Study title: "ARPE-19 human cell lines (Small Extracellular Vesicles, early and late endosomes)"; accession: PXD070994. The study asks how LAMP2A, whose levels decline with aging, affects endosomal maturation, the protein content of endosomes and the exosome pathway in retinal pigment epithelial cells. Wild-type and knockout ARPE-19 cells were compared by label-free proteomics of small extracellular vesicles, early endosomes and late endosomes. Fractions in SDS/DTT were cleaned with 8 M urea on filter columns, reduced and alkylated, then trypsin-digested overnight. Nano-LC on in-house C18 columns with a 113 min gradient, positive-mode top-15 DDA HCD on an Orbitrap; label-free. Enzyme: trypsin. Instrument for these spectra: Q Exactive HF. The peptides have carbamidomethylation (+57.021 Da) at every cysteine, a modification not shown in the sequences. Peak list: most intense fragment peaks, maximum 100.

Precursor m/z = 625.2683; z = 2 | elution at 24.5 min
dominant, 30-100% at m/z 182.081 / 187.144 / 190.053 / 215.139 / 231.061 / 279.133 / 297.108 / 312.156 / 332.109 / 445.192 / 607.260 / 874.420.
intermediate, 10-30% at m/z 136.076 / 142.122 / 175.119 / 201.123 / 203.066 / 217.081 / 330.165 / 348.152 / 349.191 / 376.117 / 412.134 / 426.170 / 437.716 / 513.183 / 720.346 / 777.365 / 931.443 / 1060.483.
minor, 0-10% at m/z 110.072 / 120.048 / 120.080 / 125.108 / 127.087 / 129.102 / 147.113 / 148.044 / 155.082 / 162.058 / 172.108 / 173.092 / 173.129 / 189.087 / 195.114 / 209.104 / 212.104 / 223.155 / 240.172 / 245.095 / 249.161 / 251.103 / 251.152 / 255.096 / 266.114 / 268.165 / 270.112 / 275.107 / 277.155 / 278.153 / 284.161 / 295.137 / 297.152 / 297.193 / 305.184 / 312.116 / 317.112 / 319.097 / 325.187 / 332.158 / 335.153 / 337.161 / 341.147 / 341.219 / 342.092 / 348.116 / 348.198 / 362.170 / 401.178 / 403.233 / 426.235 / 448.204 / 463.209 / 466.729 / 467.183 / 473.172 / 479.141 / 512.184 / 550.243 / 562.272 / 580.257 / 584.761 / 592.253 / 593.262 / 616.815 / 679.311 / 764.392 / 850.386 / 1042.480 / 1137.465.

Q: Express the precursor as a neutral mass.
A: 1248.522 Da, obtained as 2 × (m/z − 1.00728).

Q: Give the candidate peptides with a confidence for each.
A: [Acetyl]-M[Oxidation]EGPGLGSQCR (confident, 99%)

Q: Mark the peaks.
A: 162.058 [a1], 175.119 [y1], 190.053 [b1], 212.104 [int GPG], 255.096 [b2-CH4SO], 268.165 [int PGL], 319.097 [b2], 325.187 [int GPGL], 335.153 [y2], 341.147 [int EGPG], 376.117 [b3], 437.716 [y8 2+], 463.209 [y3], 473.172 [b4], 512.184 [b5-H2O], 550.243 [y4], 607.260 [y5], 720.346 [y6], 777.365 [y7], 874.420 [y8], 931.443 [y9], 1042.480 [y10-H2O], 1060.483 [y10]

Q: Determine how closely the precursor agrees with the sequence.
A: Theoretical m/z = 625.2686, thus error = -0.5 ppm.

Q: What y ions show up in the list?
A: y1, y2, y3, y4, y5, y6, y7, y8, y9 and y10.

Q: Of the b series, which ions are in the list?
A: b1, b2, b3 and b4.